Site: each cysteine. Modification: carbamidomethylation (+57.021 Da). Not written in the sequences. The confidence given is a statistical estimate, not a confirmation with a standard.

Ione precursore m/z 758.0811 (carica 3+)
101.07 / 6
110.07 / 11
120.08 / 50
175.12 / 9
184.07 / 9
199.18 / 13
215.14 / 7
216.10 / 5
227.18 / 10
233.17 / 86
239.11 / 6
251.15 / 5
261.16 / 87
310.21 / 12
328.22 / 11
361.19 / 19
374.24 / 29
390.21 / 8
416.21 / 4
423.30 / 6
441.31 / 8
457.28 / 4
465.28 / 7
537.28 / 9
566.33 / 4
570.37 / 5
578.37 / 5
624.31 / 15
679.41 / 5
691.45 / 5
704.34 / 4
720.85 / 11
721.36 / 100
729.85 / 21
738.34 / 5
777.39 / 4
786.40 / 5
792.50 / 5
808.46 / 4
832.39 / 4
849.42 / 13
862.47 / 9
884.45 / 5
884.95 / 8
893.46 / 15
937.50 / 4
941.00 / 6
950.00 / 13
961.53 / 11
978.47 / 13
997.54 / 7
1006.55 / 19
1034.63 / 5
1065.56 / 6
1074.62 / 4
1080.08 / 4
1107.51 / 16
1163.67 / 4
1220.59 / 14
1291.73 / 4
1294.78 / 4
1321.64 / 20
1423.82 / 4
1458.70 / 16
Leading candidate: LFLLTLIHTLEEQPSFSQR
Probability correct: 99%
Close rivals: none
Share of listed intensity explained: 89% | Cleavages seen: 16 of 18 | Source protein: Plexin-B3 (PLXNB3, Q9ULL4) | Taxon: Homo sapiens | Order not shown by the fragments: T5-L6, S17-Q18
Fragment ions:
m/z 175.12: y1
m/z 390.21: y3
m/z 537.28: y4
m/z 624.31: y5
m/z 721.36: y6
m/z 361.19: y6 2+
m/z 849.42: y7
m/z 978.47: y8
m/z 1107.51: y9
m/z 1220.59: y10
m/z 1321.64: y11
m/z 1458.70: y12
m/z 729.85: y12 2+
m/z 786.40: y13 2+
m/z 893.46: y15 2+
m/z 950.00: y16 2+
m/z 1006.55: y17 2+
m/z 1080.08: y18 2+
m/z 261.16: b2
m/z 374.24: b3
m/z 1294.78: b11
m/z 1423.82: b12
m/z 704.34: y6-NH3
m/z 832.39: y7-NH3
m/z 416.21: y7-H2O 2+
m/z 720.85: y12-H2O 2+
m/z 777.39: y13-H2O 2+
m/z 884.45: y15-H2O 2+
m/z 884.95: y15-NH3 2+
m/z 941.00: y16-H2O 2+
m/z 997.54: y17-H2O 2+
m/z 570.37: b5-H2O
m/z 1034.63: b9-H2O
m/z 233.17: a2
m/z 199.18: LL-CO internal
m/z 215.14: LT internal
m/z 216.10: SQ internal
m/z 227.18: LL internal
m/z 239.11: HT internal
m/z 251.15: IH internal
m/z 310.21: LLT-H2O internal
m/z 328.22: LLT internal
m/z 441.31: LLTL internal
m/z 465.28: TLIH internal
m/z 101.07: imm. Q
m/z 110.07: imm. H
m/z 120.08: imm. F

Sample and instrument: Taxon: Homo sapiens. Experimental condition: material: bladder tissue; method: LC-MS/MS, Q Exactive HF. The peptides come from proteins digested with trypsin. Tandem mass spectra were obtained by HCD.